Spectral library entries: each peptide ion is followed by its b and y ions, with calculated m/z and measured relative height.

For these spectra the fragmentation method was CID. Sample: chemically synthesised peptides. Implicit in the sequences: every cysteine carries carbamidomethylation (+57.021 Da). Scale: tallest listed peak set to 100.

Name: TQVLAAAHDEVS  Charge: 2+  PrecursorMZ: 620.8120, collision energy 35
230.114 4 b2+
329.182 5 b3+
442.266 2 b4+
454.235 2 b9++
456.725 3 y9++
506.259 1 y10++
513.303 4 b5+
518.757 27 b10++
568.291 100 b11++
570.288 3 y11++
584.340 3 b6+
586.247 4 y5+
655.377 2 b7+
657.284 3 y6+
728.321 4 y7+
792.436 1 b8+
799.358 5 y8+
907.463 1 b9+
912.442 5 y9+
1011.511 6 y10+
1036.506 23 b10+
1135.574 3 b11+

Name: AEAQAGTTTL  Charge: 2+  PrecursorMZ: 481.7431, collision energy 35
201.087 13 b2+
233.150 13 y2+
272.124 14 b3+
334.197 34 y3+
400.183 62 b4+
435.245 50 y4+
471.220 52 b5+
492.266 42 y5+
528.241 50 b6+
563.304 100 y6+
629.289 42 b7+
691.362 11 y7+
730.337 11 b8+
762.399 1 y8+
831.384 17 b9+

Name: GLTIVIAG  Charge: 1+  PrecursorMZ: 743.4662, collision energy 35
359.229 2 y4+
385.245 3 b4+
484.313 21 b5+
573.361 1 y6+
597.397 47 b6+
668.434 100 b7+
686.445 1 y7+

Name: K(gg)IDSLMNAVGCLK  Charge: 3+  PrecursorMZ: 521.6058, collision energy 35
260.197 1 y2+
288.662 5 y5++
324.181 4 y6++
356.229 8 b2+
381.202 24 y7++
401.710 9 b6++
420.228 4 y3+
446.723 12 y8++
458.731 24 b7++
471.256 4 b3+
477.249 100 y4+
494.250 73 b8++
503.265 14 y9++
543.784 50 b9++
558.288 3 b4+
572.295 2 b10++
576.317 70 y5+
604.294 4 y11++
647.354 17 y6+
652.310 3 b11++
660.836 6 y12++
671.372 21 b5+
708.852 5 b12++
761.397 17 y7+
802.413 17 b6+
916.456 2 b7+
987.493 7 b8+

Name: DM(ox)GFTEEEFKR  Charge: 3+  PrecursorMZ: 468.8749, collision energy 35
263.070 7 b2+
320.091 1 b3+
354.687 5 y5++
419.209 4 y6++
450.282 2 y3+
543.267 11 y8++
571.777 100 y9++
579.325 1 y4+
708.367 2 y5+

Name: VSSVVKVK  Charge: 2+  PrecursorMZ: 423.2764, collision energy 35
147.113 7 y1+
187.108 30 b2+
246.181 7 y2+
274.140 3 b3+
286.710 2 y5++
330.226 33 y6++
350.224 1 b7++
374.276 64 y3+
472.277 4 b5+
473.345 37 y4+
572.413 18 y5+
600.372 4 b6+
659.445 100 y6+
699.440 15 b7+
746.477 34 y7+

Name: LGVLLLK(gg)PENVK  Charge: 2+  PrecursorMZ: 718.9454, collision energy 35
246.181 1 y2+
270.181 11 b3+
360.224 3 y3+
383.265 16 b4+
414.732 2 y6++
471.274 6 y7++
489.267 4 y4+
496.349 28 b5+
527.816 5 y8++
584.358 18 y9++
586.320 100 y5+
596.358 2 b10++
609.433 32 b6+
633.893 6 y10++
645.893 3 b11++
662.403 20 y11++
828.457 71 y6+
851.571 62 b7+
941.541 55 y7+
1054.625 23 y8+
1077.667 3 b9+
1167.710 3 y9+
1191.710 2 b10+
1290.778 6 b11+

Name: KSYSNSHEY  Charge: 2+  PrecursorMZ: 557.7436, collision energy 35
182.081 2 y1+
216.134 2 b2+
311.124 3 y2+
402.685 17 b7++
448.183 5 y3+
466.230 2 b4+
467.207 100 b8++
535.215 9 y4+
649.258 4 y5+
667.305 2 b6+
736.290 7 y6+
804.363 25 b7+
899.353 11 y7+
933.406 2 b8+
986.385 34 y8+

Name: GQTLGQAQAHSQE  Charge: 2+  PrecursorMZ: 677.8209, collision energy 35
276.119 4 y2+
287.135 12 b3+
363.151 8 y3+
400.219 11 b4+
449.704 1 y8++
457.241 5 b5+
478.215 3 y9++
496.749 2 b10++
500.210 23 y4+
534.757 8 y10++
540.265 7 b11++
571.247 34 y5+
585.299 74 b6+
604.294 94 b12++
649.310 4 y12++
656.336 20 b7+
699.306 34 y6+
770.343 56 y7+
784.395 14 b8+
855.432 13 b9+
898.401 19 y8+
955.423 100 y9+
992.491 17 b10+
1068.507 29 y10+
1079.523 14 b11+
1169.555 22 y11+
1207.581 3 b12+

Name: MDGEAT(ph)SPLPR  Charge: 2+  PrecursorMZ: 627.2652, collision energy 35
247.075 12 b2+
272.172 37 y2+
285.174 2 y5++
304.096 9 b3+
385.256 15 y3+
411.199 6 y7++
433.139 25 b4+
475.721 7 y8++
482.309 42 y4+
504.176 28 b5+
561.745 18 y10++
569.341 100 y5+
685.190 1 b6+
750.355 19 y6+
772.222 4 b7+
821.392 39 y7+
950.434 2 y8+
982.359 7 b9+
1007.456 25 y9+
1079.411 2 b10+
1122.483 6 y10+

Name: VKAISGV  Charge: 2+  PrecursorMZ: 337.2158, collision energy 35
118.086 19 y1+
175.108 25 y2+
228.171 62 b2+
262.140 100 y3+
278.676 2 b6++
287.682 1 y6++
299.208 3 b3+
375.224 5 y4+
412.292 72 b4+
446.261 93 y5+
499.324 30 b5+
556.345 42 b6+
574.356 54 y6+

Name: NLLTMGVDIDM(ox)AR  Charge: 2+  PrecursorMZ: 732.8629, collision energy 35
228.134 9 b2+
246.156 4 y2+
341.218 28 b3+
393.191 8 y3+
442.266 28 b4+
446.713 1 y8++
508.218 35 y4+
512.234 2 y9++
562.757 4 y10++
573.307 14 b5+
619.299 42 y11++
621.302 21 y5+
630.328 10 b6+
675.841 4 y12++
835.398 27 y7+
844.423 10 b8+
892.419 100 y8+
957.507 18 b9+
1023.460 57 y9+
1072.534 5 b10+
1124.507 80 y10+
1219.570 8 b11+
1237.592 21 y11+
1290.607 4 b12+

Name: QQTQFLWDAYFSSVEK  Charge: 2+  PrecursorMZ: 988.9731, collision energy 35
358.172 1 b3+
375.224 2 y3+
462.256 8 y4+
486.231 2 b4+
549.288 15 y5+
616.285 52 y10++
633.299 3 b5+
696.356 25 y6+
746.383 6 b6+
810.391 2 y13++
859.420 29 y7+
860.914 8 y14++
924.944 2 y15++
930.457 30 y8+
932.462 7 b7+
1045.484 67 y9+
1047.489 5 b8+
1118.526 3 b9+
1231.563 100 y10+
1281.590 4 b10+
1344.647 47 y11+
1428.658 3 b11+
1491.715 30 y12+
1515.690 3 b12+
1602.722 3 b13+
1619.774 5 y13+
1720.822 15 y14+
1830.833 2 b15+

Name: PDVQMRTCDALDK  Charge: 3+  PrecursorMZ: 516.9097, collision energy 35
147.113 1 y1+
213.087 21 b2+
262.140 7 y2+
312.155 8 b3+
361.163 2 y6++
364.181 3 b6++
375.224 2 y3+
411.687 3 y7++
414.705 6 b7++
440.214 7 b4+
446.261 27 y4+
489.737 11 y8++
494.721 12 b8++
552.234 30 b9++
555.258 26 y9++
561.288 2 y5+
571.254 2 b5+
587.753 13 b10++
619.287 40 y10++
644.295 6 b11++
668.821 100 y11++
701.808 41 b12++
721.319 2 y6+
726.334 91 y12++
727.356 41 b6+
822.366 3 y7+
828.403 1 b7+
1103.461 1 b9+
1174.498 1 b10+